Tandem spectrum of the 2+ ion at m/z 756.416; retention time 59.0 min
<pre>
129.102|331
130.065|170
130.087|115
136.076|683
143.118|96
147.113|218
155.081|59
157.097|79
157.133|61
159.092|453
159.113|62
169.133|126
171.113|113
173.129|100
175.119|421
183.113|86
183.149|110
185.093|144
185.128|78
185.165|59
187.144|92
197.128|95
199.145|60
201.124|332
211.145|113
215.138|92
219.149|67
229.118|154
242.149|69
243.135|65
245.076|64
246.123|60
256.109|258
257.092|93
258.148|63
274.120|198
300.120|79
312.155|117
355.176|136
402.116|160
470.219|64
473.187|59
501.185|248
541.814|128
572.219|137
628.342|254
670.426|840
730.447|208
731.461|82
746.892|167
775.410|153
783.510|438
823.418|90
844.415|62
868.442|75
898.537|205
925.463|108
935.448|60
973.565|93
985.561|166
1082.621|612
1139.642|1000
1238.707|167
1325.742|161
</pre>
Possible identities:
- WSVGPSDLPTALIR [near certain]
Modifications: none | Formula: C69H110N18O20 | Calculated monoisotopic mass: 1510.8144 Da | Bonds covered: 9 of 13 | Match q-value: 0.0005 | Order not fixed by the main ion series: P9-I13
Fragment assignments:
<pre>
129.102|331 <internal-VG-CO>
130.065|170 <n/a>
130.087|115 <n/a>
136.076|683 <n/a>
143.118|96 <n/a>
147.113|218 <n/a>
155.081|59 <internal-GP>
157.097|79 <internal-VG>
157.133|61 <internal-AL-CO>
159.092|453 <W immonium>
159.113|62 <n/a>
169.133|126 <n/a>
171.113|113 <n/a>
173.129|100 <n/a>
175.119|421 <y1>
183.113|86 <n/a>
183.149|110 <internal-LP-CO>
185.093|144 <internal-PS>
185.128|78 <internal-AL>
185.165|59 <n/a>
187.144|92 <n/a>
197.128|95 <n/a>
199.145|60 <n/a>
201.124|332 <internal-DL-CO>
211.145|113 <internal-LP>
215.138|92 <n/a>
219.149|67 <n/a>
229.118|154 <internal-DL>
242.149|69 <n/a>
243.135|65 <n/a>
245.076|64 <n/a>
246.123|60 <a2>
256.109|258 <b2-H2O>
257.092|93 <n/a>
258.148|63 <n/a>
274.120|198 <b2>
300.120|79 <internal-PSD>
312.155|117 <n/a>
355.176|136 <b3-H2O>
402.116|160 <n/a>
470.219|64 <n/a>
473.187|59 <n/a>
501.185|248 <n/a>
541.814|128 <y10²⁺>
572.219|137 <n/a>
628.342|254 <n/a>
670.426|840 <y6>
730.447|208 <n/a>
731.461|82 <n/a>
746.892|167 <n/a>
775.410|153 <n/a>
783.510|438 <y7>
823.418|90 <n/a>
844.415|62 <n/a>
868.442|75 <n/a>
898.537|205 <y8>
925.463|108 <n/a>
935.448|60 <n/a>
973.565|93 <n/a>
985.561|166 <y9>
1082.621|612 <y10>
1139.642|1000 <y11>
1238.707|167 <y12>
1325.742|161 <y13>
</pre>

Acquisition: Recorded for this sample: organism: Pseudodiploria clivosa; material: coral nubbin (tissue with skeleton). Cleaved with trypsin. Instrument for these spectra: Orbitrap Fusion Lumos.